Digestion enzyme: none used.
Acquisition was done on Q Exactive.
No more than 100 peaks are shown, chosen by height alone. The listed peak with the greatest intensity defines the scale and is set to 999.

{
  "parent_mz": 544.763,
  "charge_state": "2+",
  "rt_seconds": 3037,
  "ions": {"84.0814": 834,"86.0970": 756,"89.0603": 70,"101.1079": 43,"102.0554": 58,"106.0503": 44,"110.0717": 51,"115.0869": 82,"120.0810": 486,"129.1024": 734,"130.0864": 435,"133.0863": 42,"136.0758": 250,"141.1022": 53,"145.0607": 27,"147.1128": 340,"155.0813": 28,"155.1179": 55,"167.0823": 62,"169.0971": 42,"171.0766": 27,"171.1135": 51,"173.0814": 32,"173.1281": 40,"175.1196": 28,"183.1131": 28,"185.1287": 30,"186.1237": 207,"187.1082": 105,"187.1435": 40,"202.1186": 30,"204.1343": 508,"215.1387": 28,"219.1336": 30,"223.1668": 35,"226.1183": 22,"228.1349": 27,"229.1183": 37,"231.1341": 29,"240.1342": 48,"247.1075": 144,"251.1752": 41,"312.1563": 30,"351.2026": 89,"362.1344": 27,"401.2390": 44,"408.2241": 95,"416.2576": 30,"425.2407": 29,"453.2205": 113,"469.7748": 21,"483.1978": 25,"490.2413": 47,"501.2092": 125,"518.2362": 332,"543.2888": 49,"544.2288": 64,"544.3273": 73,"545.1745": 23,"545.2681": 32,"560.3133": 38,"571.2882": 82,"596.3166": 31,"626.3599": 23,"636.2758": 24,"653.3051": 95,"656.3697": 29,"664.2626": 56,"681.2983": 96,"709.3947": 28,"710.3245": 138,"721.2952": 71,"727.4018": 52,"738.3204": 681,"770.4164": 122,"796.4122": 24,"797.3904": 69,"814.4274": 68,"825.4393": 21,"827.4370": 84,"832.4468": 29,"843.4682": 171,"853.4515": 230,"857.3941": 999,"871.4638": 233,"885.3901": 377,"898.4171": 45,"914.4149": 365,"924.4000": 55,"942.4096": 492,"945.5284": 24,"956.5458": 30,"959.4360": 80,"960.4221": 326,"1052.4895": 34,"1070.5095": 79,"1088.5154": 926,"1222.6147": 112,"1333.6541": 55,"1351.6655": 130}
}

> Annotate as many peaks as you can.
147.1128 is y1 +K; 204.1343 is y2 +G; 351.2026 is y3 +F; 408.2241 is y4 +G; 571.2882 is y5 +Y; 814.4274 is y7 +SR; 362.1344 is b3 +(-17.03)-QYS; 518.2362 is b4 +R; 681.2983 is b5 +Y; 738.3204 is b6 +G; 885.3901 is b7 +F; 942.4096 is b8 +G; 129.1024 is y1-18; 130.0864 is y1-17; 186.1237 is y2-18; 187.1082 is y2-17; 796.4122 is y7-18; 797.3904 is y7-17; 501.2092 is b4-17; 721.2952 is b6-17; 924.4000 is b8-18; 247.1075 is a2; 490.2413 is a4; 653.3051 is a5; 710.3245 is a6; 857.3941 is a7; 914.4149 is a8; 1088.5154 is precursor; 84.0814 is immonium K-17; 101.1079 is immonium K; 120.0810 is immonium F; 136.0758 is immonium Y

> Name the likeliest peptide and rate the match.
(-17.03)-QYSRYGFGK, 0.99